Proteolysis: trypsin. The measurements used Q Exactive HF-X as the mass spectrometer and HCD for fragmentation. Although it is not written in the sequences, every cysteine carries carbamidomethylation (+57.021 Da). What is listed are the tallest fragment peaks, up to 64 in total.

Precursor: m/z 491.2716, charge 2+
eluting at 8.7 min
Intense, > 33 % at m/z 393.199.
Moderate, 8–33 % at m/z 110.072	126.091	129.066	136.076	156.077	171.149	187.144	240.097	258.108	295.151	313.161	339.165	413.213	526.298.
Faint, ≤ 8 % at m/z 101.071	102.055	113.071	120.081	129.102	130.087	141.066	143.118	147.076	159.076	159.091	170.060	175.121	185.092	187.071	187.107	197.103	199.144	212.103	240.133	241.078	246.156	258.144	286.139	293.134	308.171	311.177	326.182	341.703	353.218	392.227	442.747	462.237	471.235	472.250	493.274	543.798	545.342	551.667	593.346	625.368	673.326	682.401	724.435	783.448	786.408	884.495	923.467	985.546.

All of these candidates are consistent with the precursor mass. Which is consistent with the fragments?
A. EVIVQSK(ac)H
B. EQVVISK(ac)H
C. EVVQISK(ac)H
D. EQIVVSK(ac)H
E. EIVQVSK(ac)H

Option B: EQVVISK(ac)H.

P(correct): 99%
Assigned peaks: 101.071 is Q immonium; 102.055 is a1; 110.072 is H immonium; 126.091 is K(ac)-NH3 immonium; 143.118 is K(ac) immonium; 156.077 is y1; 240.097 is b2-H2O; 258.108 is b2; 308.171 is y2-H2O; 326.182 is y2; 339.165 is b3-H2O; 413.213 is y3; 526.298 is y4; 625.368 is y5; 724.435 is y6